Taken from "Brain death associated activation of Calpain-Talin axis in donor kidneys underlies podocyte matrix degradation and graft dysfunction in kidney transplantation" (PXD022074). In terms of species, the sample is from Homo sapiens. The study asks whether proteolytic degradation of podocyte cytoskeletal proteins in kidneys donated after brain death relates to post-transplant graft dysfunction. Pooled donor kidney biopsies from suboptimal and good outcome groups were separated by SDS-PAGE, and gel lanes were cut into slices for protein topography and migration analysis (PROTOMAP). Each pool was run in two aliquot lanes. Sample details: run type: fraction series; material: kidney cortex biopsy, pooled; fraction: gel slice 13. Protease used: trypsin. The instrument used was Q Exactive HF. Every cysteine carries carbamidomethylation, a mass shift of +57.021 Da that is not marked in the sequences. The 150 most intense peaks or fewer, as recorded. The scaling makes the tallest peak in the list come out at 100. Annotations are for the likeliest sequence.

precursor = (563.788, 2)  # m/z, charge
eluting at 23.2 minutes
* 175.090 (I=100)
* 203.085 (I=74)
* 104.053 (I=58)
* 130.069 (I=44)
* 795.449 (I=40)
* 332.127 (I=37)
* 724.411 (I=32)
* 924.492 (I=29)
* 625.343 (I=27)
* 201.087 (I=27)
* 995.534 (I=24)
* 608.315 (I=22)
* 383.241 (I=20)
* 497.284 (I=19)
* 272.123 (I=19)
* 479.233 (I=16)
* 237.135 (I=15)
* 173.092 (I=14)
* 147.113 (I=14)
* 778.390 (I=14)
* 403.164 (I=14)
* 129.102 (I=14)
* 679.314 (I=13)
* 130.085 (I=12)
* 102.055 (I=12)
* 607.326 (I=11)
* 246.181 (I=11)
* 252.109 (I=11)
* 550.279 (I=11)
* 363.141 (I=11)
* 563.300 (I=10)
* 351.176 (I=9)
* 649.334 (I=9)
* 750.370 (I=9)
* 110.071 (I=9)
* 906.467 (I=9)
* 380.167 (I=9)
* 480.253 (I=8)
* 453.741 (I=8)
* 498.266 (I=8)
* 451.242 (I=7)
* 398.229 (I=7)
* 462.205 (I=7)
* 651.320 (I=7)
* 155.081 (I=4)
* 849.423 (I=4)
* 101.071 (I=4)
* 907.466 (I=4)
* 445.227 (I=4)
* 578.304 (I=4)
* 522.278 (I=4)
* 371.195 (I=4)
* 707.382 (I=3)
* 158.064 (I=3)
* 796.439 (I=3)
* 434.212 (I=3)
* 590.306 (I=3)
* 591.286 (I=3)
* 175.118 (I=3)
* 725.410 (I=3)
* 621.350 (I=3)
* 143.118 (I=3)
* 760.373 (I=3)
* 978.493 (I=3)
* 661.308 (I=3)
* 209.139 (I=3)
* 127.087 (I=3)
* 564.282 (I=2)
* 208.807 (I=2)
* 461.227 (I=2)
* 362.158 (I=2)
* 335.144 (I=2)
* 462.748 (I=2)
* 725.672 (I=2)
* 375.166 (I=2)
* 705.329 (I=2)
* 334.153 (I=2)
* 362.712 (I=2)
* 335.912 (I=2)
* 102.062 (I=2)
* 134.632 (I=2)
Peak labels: {"147.113": "y1 +K", "246.181": "y2 +V", "383.241": "y3 +H", "497.284": "y4 +N", "625.343": "y5 +Q", "724.411": "y6 +V", "362.712": "y6++", "795.449": "y7 +A", "398.229": "y7++", "924.492": "y8 +E", "462.748": "y8++", "995.534": "y9 +A", "498.266": "y9++", "203.085": "b2 +MA", "332.127": "b3 +E", "403.164": "b4 +A", "129.102": "y1-H2O", "130.085": "y1-NH3", "480.253": "y4-NH3", "608.315": "y5-NH3", "707.382": "y6-NH3", "453.741": "y8-H2O++", "978.493": "y9-NH3", "175.090": "a2", "173.092": "internal AE-CO", "201.087": "internal AE", "209.139": "internal HV-CO", "237.135": "internal HV", "252.109": "internal NH", "272.123": "internal AEA", "351.176": "internal NHV", "371.195": "internal AEAV", "380.167": "internal QNH", "101.071": "immonium Q", "102.055": "immonium E", "104.053": "immonium M", "110.071": "immonium H", "725.410": "y6 13C"}
Matches:
* MAEAVQNHVK [99%]
Modifications: none; Formula: C47H79N15O15S; Intensity explained: 74%; From protein: Thioredoxin reductase 2, mitochondrial (TXNRD2, Q9NNW7); Position in protein: 128-137; Organism: Homo sapiens; Observed mass: 1125.561 Da; Stretches of unproven order: none